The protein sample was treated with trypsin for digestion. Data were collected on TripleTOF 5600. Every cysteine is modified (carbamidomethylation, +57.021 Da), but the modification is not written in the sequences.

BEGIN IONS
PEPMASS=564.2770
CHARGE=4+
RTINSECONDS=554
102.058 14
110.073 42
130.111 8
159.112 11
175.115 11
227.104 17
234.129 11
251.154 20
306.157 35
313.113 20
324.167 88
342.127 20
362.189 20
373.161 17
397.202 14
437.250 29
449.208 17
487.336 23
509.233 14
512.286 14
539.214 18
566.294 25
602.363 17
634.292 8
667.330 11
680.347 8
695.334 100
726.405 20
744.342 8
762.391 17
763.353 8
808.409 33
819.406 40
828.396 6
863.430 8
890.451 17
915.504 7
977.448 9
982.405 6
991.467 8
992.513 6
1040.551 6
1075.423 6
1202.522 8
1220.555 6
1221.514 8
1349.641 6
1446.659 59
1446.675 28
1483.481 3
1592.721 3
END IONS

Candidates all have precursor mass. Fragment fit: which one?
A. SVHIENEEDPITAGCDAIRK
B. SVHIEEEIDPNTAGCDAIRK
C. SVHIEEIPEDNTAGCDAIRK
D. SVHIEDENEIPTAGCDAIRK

Final answer: C, SVHIEEIPEDNTAGCDAIRK.

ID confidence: 99%
Assigned peaks: 487.336: y4 | 602.363: y5 | 762.391: y6 | 819.406: y7 | 890.451: y8 | 1220.555: y11 | 1446.659: y13 | 324.167: b3 | 437.250: b4 | 566.294: b5 | 695.334: b6 | 808.409: b7 | 306.157: b3-18 | 159.112: a2 | 227.104: int(PE) | 342.127: int(PED) | 509.233: int(HIEE) | 110.073: imm H